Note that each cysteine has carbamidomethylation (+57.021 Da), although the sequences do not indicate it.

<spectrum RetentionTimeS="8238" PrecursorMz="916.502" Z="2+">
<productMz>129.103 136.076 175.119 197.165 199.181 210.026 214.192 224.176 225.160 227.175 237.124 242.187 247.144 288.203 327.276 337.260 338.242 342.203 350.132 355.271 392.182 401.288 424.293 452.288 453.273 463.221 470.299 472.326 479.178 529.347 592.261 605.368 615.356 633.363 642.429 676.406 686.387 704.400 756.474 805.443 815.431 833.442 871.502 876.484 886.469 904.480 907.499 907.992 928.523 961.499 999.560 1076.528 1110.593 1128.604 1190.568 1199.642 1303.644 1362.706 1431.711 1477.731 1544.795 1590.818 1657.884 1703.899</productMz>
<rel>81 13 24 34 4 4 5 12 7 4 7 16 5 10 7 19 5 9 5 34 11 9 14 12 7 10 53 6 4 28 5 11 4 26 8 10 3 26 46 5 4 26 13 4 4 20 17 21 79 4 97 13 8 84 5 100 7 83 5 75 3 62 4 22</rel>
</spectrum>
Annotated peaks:
175.119 y1 +R
288.203 y2 +L
401.288 y3 +L
472.326 y4 +A
529.347 y5 +G
642.429 y6 +I
756.474 y7 +N
871.502 y8 +D
928.523 y9 +G
999.560 y10 +A
1128.604 y11 +E
1199.642 y12 +A
1362.706 y13 +Y
1477.731 y14 +D
1590.818 y15 +L
1703.899 y16 +L
242.187 b2 +KL
355.271 b3 +L
470.299 b4 +D
633.363 b5 +Y
704.400 b6 +A
833.442 b7 +E
904.480 b8 +A
961.499 b9 +G
1076.528 b10 +D
1190.568 b11 +N
1431.711 b14 +IGA
1544.795 b15 +L
1657.884 b16 +L
1110.593 y11-18
224.176 b2-18
225.160 b2-17
337.260 b3-18
338.242 b3-17
452.288 b4-18
453.273 b4-17
615.356 b5-18
686.387 b6-18
815.431 b7-18
886.469 b8-18
214.192 a2
327.276 a3
605.368 a5
676.406 a6
805.443 a7
876.484 a8
907.499 p-18^2+
907.992 p-17^2+
199.181 LL-28 internal
227.175 LL internal
342.203 LLD internal
350.132 DYA internal
392.182 LDY internal
463.221 LDYA internal
479.178 DYAE internal
136.076 imm(Y)
Possible sequences:
1) KLLDYAEAGDNIGALLR 0.99
Modified residues: none | Molecular formula: C81H134N22O26 | Calculated monoisotopic mass: 1830.9840 Da | Species: Staphylococcus aureus | Measured neutral mass: 1830.989 Da

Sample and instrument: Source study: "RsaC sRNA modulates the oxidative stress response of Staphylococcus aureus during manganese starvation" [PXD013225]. The material is from Staphylococcus aureus. Sample conditions: material: cytoplasmic proteins; method: label-free nanoLC-MS/MS. Digestion: trypsin.